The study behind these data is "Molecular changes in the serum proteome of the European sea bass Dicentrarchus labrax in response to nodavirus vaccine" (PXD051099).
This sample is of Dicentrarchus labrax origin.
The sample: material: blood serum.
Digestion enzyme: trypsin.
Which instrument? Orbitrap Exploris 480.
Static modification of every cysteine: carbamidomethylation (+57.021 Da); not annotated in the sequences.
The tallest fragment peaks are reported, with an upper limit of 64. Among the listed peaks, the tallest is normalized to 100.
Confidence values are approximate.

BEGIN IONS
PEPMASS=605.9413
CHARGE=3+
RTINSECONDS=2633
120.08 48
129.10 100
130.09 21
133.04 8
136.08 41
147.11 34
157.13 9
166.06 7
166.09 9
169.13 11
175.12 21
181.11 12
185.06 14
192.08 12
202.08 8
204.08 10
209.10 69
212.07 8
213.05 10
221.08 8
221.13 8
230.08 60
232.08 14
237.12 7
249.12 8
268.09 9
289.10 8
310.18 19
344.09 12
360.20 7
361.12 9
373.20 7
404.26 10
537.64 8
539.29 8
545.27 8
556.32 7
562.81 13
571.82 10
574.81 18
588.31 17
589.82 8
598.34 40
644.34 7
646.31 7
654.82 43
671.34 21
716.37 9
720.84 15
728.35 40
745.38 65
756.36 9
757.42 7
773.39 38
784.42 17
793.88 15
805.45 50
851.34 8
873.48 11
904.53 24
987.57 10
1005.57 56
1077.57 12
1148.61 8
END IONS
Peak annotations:
  175.12 y(1) +R
  404.26 y(3) +TK
  745.38 y(6) +PED
  373.20 y(6)^2
  873.48 y(7) +K
  1077.57 y(9) +GF
  539.29 y(9)^2
  1148.61 y(10) +A
  574.81 y(10)^2
  654.82 y(11)^2 +C
  728.35 y(12)^2 +F
  793.88 y(13)^2 +M
  230.08 b(2) +DN
  361.12 b(3) +M
  646.31 y(11)-17^2
  212.07 b(2)-18
  213.05 b(2)-17
  344.09 b(3)-17
  202.08 a(2)
  289.10 internal CAG
  120.08 immonium F
  133.04 immonium C(cam)
Proposed sequence: DNMFCAGFKPEDTKR 99%
Species: Dicentrarchus labrax
Observed mass: 1814.802 Da
Cleavage: one end was not made by the enzyme
Residues the ladder does not order: D1-N2, G7-F8, P10-D12, T13-K14